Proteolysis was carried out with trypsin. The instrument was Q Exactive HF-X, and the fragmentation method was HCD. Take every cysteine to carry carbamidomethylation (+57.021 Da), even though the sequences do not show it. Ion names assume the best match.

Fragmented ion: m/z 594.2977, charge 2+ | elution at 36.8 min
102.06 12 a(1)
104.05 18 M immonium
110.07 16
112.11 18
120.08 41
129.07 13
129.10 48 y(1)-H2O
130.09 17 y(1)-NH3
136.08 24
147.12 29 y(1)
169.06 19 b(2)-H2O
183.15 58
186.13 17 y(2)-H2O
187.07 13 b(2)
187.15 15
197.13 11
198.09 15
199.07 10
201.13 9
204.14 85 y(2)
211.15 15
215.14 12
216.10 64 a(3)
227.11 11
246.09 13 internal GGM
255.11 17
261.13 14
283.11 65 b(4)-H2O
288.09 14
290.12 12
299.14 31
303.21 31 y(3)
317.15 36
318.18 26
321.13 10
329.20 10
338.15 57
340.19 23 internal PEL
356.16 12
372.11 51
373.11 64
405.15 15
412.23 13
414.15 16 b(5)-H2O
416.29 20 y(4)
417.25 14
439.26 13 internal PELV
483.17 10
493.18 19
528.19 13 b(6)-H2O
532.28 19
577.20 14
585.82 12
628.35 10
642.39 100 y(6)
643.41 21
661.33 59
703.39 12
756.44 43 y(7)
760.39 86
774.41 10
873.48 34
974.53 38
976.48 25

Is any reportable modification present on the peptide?
No modification to report.

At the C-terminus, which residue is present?
It is lysine (K).

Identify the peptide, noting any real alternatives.
EGGGMNPELVGK - firm, 99%

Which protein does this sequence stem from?
Acetaldehyde dehydrogenase (BTBSAS_20015, A0A1D2LUF8, Brochothrix thermosphacta), residues 291 to 302.

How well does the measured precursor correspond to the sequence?
Error +13.1 ppm vs. calculated m/z 594.2899.